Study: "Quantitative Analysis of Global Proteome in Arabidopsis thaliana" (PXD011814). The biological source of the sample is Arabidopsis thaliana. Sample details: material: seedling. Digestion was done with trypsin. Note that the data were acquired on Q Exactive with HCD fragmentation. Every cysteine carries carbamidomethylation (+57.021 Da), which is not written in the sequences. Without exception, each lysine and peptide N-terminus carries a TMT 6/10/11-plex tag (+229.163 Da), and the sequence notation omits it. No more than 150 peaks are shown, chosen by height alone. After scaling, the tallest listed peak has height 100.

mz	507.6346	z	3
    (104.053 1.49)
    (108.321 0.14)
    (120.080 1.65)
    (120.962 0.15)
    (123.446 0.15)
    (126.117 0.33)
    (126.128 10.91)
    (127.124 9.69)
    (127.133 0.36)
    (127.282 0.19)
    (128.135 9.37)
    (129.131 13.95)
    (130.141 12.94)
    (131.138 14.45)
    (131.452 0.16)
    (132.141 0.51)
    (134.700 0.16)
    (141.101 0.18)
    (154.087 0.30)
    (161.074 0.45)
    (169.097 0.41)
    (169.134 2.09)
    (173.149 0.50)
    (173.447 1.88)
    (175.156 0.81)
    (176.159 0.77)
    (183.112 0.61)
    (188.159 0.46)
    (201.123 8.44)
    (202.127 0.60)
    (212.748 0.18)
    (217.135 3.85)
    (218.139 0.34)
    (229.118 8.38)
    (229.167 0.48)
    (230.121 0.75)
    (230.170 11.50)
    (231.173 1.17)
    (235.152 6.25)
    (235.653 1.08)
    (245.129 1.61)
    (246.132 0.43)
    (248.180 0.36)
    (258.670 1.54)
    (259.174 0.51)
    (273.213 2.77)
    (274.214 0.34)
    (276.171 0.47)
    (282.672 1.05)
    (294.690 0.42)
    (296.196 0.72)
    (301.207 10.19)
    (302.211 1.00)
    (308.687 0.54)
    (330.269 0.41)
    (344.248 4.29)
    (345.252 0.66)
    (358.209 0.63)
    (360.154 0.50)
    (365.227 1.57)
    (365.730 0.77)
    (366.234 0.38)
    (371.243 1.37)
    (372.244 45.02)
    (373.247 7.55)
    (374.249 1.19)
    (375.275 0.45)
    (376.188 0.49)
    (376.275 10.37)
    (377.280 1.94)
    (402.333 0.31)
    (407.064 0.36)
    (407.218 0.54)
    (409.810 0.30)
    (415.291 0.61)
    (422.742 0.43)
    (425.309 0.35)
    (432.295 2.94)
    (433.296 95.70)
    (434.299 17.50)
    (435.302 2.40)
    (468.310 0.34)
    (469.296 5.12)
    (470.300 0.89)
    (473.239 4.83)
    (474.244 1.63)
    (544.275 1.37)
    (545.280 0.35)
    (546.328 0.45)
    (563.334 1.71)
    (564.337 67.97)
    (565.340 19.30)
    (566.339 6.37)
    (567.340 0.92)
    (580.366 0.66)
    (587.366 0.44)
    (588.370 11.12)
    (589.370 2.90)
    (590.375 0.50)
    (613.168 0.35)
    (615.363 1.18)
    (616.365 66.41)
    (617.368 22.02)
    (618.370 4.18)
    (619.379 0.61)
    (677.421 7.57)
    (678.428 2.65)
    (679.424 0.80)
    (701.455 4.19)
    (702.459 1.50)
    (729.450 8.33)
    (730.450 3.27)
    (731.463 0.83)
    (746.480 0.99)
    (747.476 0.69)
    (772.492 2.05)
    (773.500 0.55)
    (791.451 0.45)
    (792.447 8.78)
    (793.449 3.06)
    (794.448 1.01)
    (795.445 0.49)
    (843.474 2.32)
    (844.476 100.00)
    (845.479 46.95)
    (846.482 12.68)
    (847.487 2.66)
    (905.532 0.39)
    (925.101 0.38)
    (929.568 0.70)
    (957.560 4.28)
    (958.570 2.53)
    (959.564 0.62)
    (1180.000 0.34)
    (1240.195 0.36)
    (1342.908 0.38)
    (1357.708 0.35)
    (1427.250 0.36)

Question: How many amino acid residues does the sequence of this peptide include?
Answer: 10 amino acid residues.

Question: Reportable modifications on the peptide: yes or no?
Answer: Modifications to report: none.

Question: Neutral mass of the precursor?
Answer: A neutral mass of 1519.882 Da follows from (m/z − 1.00728) × 3.

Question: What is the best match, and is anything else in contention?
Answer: AAPFLDIMGK
ID confidence: 99%
Could also be: none

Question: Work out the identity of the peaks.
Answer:
ion	m/z
y1	376.275
y2	433.296
y3	564.337
y3++	282.672
y4	677.421
y5	792.447
y6	905.532
b1	301.207
b2	372.244
b3	469.296
b4	616.365
b5	729.450
b6	844.476
b7	957.560
y3-H2O	546.328
a1	273.213
a2	344.248
a4	588.370
a5	701.455
a7	929.568
internal AP-CO	141.101
internal AP	169.097
internal LD-CO	201.123
internal PF-CO	217.135
internal LD	229.118
internal PF	245.129
internal PFL	358.209
internal FLD	376.188
internal PFLD	473.239
imm M	104.053
imm F	120.080
cleaved tag	230.170
tag reporter	126.117
tag reporter	126.128
tag reporter	127.124
tag reporter	127.133
tag reporter	128.135
tag reporter	129.131
tag reporter	130.141
tag reporter	131.138
tag reporter isotope	132.141
internal LD-CO isotope	202.127
internal PF-CO isotope	218.139
internal LD isotope	230.121
cleaved tag isotope	231.173
internal PF isotope	246.132
a1 isotope	274.214
b1 isotope	302.211
a2 isotope	345.252
b2 isotope	373.247
b2 2nd isotope	374.249
y1 isotope	377.280
y2 isotope	434.299
y2 2nd isotope	435.302
b3 isotope	470.300
internal PFLD isotope	474.244
y3 isotope	565.340
y3 2nd isotope	566.339
y3 3rd isotope	567.340
a4 isotope	589.370
a4 2nd isotope	590.375
b4 isotope	617.368
b4 2nd isotope	618.370
b4 3rd isotope	619.379
y4 isotope	678.428
a5 isotope	702.459
b5 isotope	730.450
y5 isotope	793.449
y5 2nd isotope	794.448
y5 3rd isotope	795.445
b6 isotope	845.479
b6 2nd isotope	846.482
b6 3rd isotope	847.487
b7 isotope	958.570